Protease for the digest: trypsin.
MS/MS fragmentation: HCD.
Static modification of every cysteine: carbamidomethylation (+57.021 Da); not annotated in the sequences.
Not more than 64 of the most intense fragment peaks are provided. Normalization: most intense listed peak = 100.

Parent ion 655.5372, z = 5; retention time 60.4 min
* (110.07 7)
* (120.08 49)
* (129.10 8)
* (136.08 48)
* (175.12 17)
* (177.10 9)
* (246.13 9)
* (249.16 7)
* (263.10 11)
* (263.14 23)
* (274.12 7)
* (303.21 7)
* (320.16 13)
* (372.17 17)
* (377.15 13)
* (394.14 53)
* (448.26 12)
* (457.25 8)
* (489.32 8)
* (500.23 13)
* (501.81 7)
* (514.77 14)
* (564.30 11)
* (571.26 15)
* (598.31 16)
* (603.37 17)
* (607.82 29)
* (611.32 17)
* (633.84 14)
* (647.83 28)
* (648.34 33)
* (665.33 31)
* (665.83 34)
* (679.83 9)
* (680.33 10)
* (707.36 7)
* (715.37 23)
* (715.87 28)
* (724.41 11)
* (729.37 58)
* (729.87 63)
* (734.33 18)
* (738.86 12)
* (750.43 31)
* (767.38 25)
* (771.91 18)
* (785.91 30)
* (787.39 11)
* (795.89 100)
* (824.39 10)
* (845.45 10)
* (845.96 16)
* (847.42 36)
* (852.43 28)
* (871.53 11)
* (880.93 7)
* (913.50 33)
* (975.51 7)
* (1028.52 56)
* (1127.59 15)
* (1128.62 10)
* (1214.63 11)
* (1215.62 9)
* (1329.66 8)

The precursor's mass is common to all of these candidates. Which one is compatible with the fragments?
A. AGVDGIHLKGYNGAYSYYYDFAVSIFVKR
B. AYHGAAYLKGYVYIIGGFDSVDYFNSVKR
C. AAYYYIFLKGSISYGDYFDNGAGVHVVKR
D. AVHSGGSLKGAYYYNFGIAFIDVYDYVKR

The answer is B, AYHGAAYLKGYVYIIGGFDSVDYFNSVKR. Match counts for b and y ions: 2 for A, 29 for B, 2 for C and 2 for D.

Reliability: 0.99
Peak annotations: 110.07 H immonium | 120.08 F immonium | 136.08 Y immonium | 175.12 y1+ | 263.10 internal-FD | 263.14 internal-YV | 303.21 y2+ | 320.16 internal-GYV | 372.17 b3+ | 377.15 internal-GGFD | 448.26 internal-KGYV | 457.25 y7++ | 489.32 y4+ | 500.23 b5+ | 514.77 y8++ | 564.30 y9++ | 571.26 b6+ | 598.31 b11++ | 603.37 y5+ | 607.82 y10++ | 647.83 b12++ | 648.34 b12++ iso1 | 665.33 y11++ | 665.83 y11++ iso1 | 729.37 b13++ | 729.87 b13++ iso1 | 734.33 b7+ | 738.86 y12++ | 750.43 y6+ | 767.38 y13++ | 785.91 b14++ | 795.89 y14++ | 847.42 b8+ | 852.43 y15++ | 913.50 y7+ | 975.51 b9+ | 1028.52 y8+ | 1127.59 y9+ | 1214.63 y10+ | 1329.66 y11+